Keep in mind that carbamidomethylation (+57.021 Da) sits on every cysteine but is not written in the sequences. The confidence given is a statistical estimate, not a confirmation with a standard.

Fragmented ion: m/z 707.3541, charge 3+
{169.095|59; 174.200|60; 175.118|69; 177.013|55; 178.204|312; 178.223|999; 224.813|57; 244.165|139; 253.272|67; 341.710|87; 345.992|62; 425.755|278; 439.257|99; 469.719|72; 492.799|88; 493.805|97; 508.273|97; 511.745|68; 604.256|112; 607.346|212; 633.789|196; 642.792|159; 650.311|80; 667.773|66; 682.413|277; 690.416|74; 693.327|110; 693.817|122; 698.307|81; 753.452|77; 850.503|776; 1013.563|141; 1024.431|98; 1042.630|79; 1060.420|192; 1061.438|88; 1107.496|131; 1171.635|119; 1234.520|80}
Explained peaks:
  244.165 y2
  682.413 y6
  341.710 y6²⁺
  753.452 y7
  850.503 y8
  425.755 y8²⁺
  1013.563 y9
  604.256 b4
  1107.496 b9
  439.257 internal PLEV
  508.273 internal PAPLE
  607.346 internal PAPLEV
Sequence: SNCK[+114.0429]PSTFAYPAPLEVPK
Probability: 90%
Modifications: a diglycine remnant of ubiquitin on K4 | Calculated mass: 2119.0408 Da | Intensity explained: 40% | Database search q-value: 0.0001 | Precursor neutral mass: 2119.040 Da

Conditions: Sample origin: Homo sapiens. Sample details: strain: HEK293T; material: cells; genotype: mysterin wild type overexpression; extract: K-ε-GG ubiquitin remnant peptide enrichment. The protease here was trypsin. Run on Orbitrap Fusion Lumos, fragmented with HCD.